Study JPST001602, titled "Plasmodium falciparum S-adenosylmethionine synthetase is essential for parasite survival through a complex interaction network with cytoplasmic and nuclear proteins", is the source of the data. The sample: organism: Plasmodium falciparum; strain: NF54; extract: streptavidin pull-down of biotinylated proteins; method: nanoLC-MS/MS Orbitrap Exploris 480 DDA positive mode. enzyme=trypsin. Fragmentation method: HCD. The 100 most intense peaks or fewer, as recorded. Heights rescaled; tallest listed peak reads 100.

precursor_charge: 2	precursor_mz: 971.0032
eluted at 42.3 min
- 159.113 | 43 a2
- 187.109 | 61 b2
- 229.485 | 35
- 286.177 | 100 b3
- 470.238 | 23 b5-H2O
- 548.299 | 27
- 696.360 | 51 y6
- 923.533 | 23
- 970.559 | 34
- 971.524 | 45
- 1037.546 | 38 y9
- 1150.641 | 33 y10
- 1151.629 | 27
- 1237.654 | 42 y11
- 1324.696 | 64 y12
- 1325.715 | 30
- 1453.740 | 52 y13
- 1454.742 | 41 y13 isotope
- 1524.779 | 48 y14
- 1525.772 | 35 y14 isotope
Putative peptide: SVVMAESSIDLLSELGYK
Match confidence: 99%
Formula: C85H141N19O30S
Share of listed intensity explained: 74%
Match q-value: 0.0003
Neutral mass: 1939.992 Da
Specificity: one end was not made by the enzyme
Order not fixed by the main ion series: S1-V2, D10-L12, S13-K18